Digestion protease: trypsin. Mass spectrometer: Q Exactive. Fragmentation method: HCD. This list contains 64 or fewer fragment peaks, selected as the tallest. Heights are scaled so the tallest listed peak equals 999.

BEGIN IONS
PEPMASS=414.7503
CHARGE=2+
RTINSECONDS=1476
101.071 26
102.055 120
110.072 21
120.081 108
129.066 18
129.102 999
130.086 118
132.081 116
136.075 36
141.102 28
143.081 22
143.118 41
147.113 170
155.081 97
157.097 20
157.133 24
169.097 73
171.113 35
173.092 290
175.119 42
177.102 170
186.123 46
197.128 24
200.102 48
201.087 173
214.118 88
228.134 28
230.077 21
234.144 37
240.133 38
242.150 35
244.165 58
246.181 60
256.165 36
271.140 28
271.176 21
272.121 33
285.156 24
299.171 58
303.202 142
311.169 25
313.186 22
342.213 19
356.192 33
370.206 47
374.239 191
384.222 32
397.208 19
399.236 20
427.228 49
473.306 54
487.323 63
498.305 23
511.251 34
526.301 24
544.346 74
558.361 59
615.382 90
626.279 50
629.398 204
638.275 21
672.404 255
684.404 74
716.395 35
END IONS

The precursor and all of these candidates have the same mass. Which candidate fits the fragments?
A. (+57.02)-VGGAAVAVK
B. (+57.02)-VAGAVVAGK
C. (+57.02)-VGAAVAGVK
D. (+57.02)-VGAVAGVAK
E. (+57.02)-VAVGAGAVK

C

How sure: 85%
Assigned peaks: [(101.071, "internal GA-CO"), (129.066, "internal GA"), (129.102, "a1"), (130.086, "y1-NH3"), (143.081, "internal AA"), (143.118, "internal AV-CO"), (147.113, "y1"), (157.097, "b1"), (171.113, "internal AV"), (186.123, "a2"), (200.102, "internal GAA"), (214.118, "b2"), (228.134, "internal VAG"), (242.150, "internal AAV"), (246.181, "y2"), (285.156, "b3"), (299.171, "internal GAAV"), (303.202, "y3"), (313.186, "internal AAVA"), (356.192, "b4"), (374.239, "y4"), (473.306, "y5"), (498.305, "a6"), (526.301, "b6"), (544.346, "y6"), (615.382, "y7"), (672.404, "y8")]